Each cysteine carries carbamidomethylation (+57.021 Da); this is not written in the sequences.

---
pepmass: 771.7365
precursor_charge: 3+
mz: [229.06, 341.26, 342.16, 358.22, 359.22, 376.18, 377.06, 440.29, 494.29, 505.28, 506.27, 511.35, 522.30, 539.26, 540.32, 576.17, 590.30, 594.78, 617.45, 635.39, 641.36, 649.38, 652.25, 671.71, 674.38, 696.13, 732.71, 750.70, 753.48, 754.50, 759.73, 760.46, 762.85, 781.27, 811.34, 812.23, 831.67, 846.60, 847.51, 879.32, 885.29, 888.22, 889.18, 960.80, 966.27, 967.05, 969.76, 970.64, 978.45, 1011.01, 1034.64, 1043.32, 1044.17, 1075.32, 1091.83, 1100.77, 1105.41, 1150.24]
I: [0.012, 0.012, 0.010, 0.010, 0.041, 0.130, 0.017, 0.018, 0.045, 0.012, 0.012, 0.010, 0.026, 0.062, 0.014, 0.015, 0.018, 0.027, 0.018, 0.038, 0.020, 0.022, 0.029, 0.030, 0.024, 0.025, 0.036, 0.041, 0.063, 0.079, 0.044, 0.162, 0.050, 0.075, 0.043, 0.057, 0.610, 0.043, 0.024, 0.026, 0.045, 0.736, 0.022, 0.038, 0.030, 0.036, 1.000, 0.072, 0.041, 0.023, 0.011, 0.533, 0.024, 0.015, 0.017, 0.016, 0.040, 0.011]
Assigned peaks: 846.60 y7, 594.78 y10²⁺, 732.71 y13²⁺, 831.67 y15²⁺, 888.22 y16²⁺, 969.76 y17²⁺, 1043.32 y18²⁺, 376.18 b3, 539.26 b4, 652.25 b5, 753.48 b6, 522.30 b4-NH3, 635.39 b5-NH3, 377.06 b3 iso1, 540.32 b4 iso1, 847.51 y7 iso1
Rank 1: NNFYITPSGMLTKPQFDLVK
Match confidence: 99%
Calculated mass: 2312.1875 Da
Precursor error: +0.1 ppm
Bonds covered: 8 of 19
From protein: Amidohydrolase family protein (NWMN_2479, A0A0H3KJ04)
Residues: 263-282
Taxon: Staphylococcus aureus
Measured neutral mass: 2312.188 Da
Residues the ladder does not order: S8-M10, L11-K13, P14-K20

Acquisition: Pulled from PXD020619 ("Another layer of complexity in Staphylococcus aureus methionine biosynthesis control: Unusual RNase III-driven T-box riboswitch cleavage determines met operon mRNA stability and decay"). The sample was prepared from Staphylococcus aureus subsp. aureus str. Newman. Experimental condition: strain: Newman; material: cells; medium: chemically defined medium without methionine; treatment: methionine addition after methionine deprivation; dose: 10 mM methionine. The digesting enzyme was trypsin. Expect fragment mass errors of up to 0.5 m/z.